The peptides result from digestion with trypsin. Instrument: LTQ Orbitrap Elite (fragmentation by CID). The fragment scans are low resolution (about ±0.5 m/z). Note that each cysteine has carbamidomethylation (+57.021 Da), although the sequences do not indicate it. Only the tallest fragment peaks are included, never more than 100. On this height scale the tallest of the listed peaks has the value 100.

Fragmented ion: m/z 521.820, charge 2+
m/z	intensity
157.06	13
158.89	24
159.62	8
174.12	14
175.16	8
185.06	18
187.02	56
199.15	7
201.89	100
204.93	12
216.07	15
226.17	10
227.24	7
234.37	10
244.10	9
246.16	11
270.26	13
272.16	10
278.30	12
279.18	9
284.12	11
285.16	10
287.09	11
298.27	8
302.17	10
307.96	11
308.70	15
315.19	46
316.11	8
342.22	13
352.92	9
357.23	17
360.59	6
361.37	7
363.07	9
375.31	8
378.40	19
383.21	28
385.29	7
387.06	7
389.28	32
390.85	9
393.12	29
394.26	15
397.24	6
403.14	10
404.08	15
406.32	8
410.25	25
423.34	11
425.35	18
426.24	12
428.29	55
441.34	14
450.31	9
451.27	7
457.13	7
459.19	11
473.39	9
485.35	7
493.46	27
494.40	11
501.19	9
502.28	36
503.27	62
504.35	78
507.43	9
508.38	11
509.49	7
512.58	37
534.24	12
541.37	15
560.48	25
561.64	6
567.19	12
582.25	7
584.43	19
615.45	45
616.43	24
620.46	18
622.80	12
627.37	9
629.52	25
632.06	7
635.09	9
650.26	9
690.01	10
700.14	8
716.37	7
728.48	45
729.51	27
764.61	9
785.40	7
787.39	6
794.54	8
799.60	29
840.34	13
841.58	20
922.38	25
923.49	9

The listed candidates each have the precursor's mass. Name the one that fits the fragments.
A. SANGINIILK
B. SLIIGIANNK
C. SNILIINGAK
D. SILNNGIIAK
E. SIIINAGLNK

C, peptide SNILIINGAK. Matched b and y ions stand at 3 for A, 4 for B, 10 for C, 5 for D and 5 for E.

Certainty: almost certain
Fragment ions:
- 389.28: y4
- 502.28: y5
- 615.45: y6
- 728.48: y7
- 841.58: y8
- 315.19: b3
- 428.29: b4
- 541.37: b5
- 485.35: y5-NH3
- 185.06: b2-NH3
- 410.25: b4-H2O
- 174.12: a2
- 512.58: p-H2O^2
- 616.43: y6 iso1
- 729.51: y7 iso1